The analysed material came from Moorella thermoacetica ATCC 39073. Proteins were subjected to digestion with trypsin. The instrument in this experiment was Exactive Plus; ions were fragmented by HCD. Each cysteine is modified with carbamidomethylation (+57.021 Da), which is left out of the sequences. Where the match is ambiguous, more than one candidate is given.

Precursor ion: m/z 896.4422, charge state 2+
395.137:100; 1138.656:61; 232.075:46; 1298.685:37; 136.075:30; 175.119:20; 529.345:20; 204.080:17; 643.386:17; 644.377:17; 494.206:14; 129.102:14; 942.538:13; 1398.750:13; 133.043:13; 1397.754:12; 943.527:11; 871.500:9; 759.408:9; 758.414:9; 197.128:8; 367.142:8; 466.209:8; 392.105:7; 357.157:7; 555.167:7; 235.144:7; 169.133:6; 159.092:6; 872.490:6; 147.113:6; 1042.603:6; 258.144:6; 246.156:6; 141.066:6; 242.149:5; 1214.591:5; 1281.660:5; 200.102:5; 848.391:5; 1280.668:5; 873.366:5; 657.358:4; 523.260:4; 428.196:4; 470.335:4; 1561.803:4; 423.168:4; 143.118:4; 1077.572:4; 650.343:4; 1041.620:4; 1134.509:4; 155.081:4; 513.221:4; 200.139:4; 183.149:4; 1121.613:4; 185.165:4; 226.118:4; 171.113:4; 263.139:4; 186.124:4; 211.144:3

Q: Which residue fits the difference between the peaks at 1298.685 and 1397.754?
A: The residue matching the gap of 99.069 is valine (V), residue mass 99.068.

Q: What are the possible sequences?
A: CAYVCPVAIDNGLIAR (0.90)

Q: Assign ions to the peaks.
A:
133.043 → a1
136.075 → Imm-Y
143.118 → internal-VA-CO
169.133 → internal-PV-CO
171.113 → internal-VA
175.119 → y1
197.128 → internal-PV
204.080 → a2
232.075 → b2
235.144 → internal-YV-CO
246.156 → y2
263.139 → internal-YV
357.157 → internal-VCP
367.142 → a3
395.137 → b3
423.168 → internal-YVC
428.196 → internal-CPVA
466.209 → a4
494.206 → b4
529.345 → y5
643.386 → y6
758.414 → y7
871.500 → y8
942.538 → y9
1138.656 → y11
1280.668 → y12-H2O
1281.660 → y12-NH3
1298.685 → y12
1397.754 → y13
1398.750 → y13 isotope

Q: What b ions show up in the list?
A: b2, b3 and b4.

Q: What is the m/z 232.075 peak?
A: Ion b2 is the peak at m/z 232.075: the first 2 residues (CA), charge 1+.